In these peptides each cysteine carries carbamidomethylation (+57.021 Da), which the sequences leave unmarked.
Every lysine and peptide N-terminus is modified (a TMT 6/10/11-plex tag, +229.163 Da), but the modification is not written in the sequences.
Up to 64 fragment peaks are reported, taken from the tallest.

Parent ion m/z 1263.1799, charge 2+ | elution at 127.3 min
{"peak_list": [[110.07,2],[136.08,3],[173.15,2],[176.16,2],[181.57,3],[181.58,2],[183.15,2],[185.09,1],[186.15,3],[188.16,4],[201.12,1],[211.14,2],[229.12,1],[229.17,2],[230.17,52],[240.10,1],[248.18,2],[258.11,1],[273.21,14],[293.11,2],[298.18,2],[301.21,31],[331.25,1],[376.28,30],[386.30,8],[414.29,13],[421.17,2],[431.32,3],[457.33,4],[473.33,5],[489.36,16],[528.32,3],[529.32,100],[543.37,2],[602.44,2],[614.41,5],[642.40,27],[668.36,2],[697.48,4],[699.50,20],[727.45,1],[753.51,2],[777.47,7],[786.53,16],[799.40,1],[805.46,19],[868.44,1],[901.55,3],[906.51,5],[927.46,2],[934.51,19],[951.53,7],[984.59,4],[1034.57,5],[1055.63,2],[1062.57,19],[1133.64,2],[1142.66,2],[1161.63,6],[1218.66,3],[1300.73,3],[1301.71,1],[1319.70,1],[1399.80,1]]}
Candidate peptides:
  AIDIYEQVGTSAM(+15.99)DSPLLK - high
Modifications: oxidation on M13; Theoretical neutral mass: 2524.3500 Da; Error: -1.9 ppm; Bond coverage: 16 of 18; Stretches of unproven order: S11-M13
Labelled peaks: b3 529.32; cleaved tag 230.17; b1 301.21; y1 376.28; b4 642.40; y4 699.50; b6 934.51; b7 1062.57; b5 805.46; y2 489.36; y5 786.53; a1 273.21; b2 414.29; a2 386.30; a5 777.47; b8 1161.63; a6 906.51; a4 614.41; a7 1034.57; y7-CH4SO 984.59; y11-CH4SO 1300.73; imm(Y) 136.08; b9 1218.66; y6 901.55; y3 602.44; int YE 293.11; a8 1133.64; int PL 211.14; int SPL 298.18; int YEQ 421.17; y9-CH4SO 1142.66; int PL-CO 183.15; y8-CH4SO 1055.63; int EQ 258.11; int ID 229.12; int EQ-H2O 240.10; y12-CH4SO 1399.80; int ID-CO 201.12; int SP 185.09; b10 1319.70

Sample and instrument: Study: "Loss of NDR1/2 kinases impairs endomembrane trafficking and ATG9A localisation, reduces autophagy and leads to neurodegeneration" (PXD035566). Source organism: Mus musculus. The sample: strain: C57BL/6J background; material: hippocampus; time: postnatal day 20; extract: total proteome (phospho-enrichment flow-through), high-pH reversed-phase fraction; tmt mix: 5 control and 5 Ndr1/2 double knockout hippocampi; fraction: high-pH fraction 4. Proteolysis: trypsin. Spectra were acquired by HCD fragmentation; the instrument was Orbitrap Eclipse.